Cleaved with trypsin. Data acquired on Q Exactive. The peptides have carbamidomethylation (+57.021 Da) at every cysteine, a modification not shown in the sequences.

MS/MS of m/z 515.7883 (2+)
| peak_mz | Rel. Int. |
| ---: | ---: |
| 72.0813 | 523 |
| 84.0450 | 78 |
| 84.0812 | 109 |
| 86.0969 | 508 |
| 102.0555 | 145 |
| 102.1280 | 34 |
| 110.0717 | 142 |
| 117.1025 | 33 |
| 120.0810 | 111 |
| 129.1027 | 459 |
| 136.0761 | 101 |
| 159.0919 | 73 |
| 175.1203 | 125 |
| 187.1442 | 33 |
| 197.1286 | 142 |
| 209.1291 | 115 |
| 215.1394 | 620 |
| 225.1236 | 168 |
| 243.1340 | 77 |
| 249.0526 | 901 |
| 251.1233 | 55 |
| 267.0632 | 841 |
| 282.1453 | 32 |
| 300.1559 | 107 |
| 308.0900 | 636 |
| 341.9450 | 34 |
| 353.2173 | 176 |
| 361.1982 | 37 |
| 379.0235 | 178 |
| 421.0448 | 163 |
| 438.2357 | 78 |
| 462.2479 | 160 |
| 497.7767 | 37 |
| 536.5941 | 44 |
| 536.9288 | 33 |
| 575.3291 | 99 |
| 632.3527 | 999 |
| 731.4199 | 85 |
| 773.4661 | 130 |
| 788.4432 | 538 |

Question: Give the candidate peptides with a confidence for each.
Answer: ELGVGLTWR (confidence 99%)

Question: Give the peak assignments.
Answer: imm(V) 72.0813, imm(E-H2O) 84.0450, imm(L/I) 86.0969, a1 102.0555, imm(W) 159.0919, y1 175.1203, a2 215.1394, b2-H2O 225.1236, b2 243.1340, b3-H2O 282.1453, b3 300.1559, y2 361.1982, b5-H2O 438.2357, y3 462.2479, y4 575.3291, y5 632.3527, y6 731.4199, y7 788.4432

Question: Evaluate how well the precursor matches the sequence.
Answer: The calculated m/z is 515.7876, so the error is +1.3 ppm.

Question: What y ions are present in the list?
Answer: y1, y2, y3, y4, y5, y6 and y7.

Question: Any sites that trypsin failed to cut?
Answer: No missed cleavages.

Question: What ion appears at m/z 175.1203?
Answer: Identity of m/z 175.1203: y1 - the last residue (R), charge 1+.